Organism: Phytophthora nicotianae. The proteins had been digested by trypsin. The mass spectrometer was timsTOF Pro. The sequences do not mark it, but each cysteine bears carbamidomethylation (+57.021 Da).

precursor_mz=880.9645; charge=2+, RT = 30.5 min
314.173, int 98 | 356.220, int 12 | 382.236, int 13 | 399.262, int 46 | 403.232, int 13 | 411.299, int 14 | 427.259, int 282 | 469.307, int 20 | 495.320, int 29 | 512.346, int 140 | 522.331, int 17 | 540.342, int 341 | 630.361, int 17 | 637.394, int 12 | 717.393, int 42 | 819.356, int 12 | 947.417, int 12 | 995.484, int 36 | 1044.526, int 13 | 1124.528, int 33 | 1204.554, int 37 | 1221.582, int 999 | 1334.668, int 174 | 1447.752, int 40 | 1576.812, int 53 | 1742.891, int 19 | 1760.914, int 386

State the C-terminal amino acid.
It is lysine (K).

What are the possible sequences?
LAELLPEDYSNLQQK [0.99]

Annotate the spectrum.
{"y3": 403.232, "y5": 630.361, "y6": 717.393, "y8": 995.484, "y9": 1124.528, "y10": 1221.582, "y11": 1334.668, "y12": 1447.752, "b3": 314.173, "b4": 427.259, "b5": 540.342, "b6": 637.394, "b9": 1044.526, "y10-NH3": 1204.554, "b5-H2O": 522.331, "a4": 399.262, "a5": 512.346, "precursor": 1760.914, "internal ELL": 356.220}

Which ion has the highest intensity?
That's y10 at m/z 1221.582, in other words the last 10 residues (PEDYSNLQQK), charge 1+.

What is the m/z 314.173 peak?
m/z 314.173 is assigned as b3, that is, the first 3 residues (LAE), charge 1+.

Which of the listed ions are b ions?
b3, b4, b5, b6 and b9.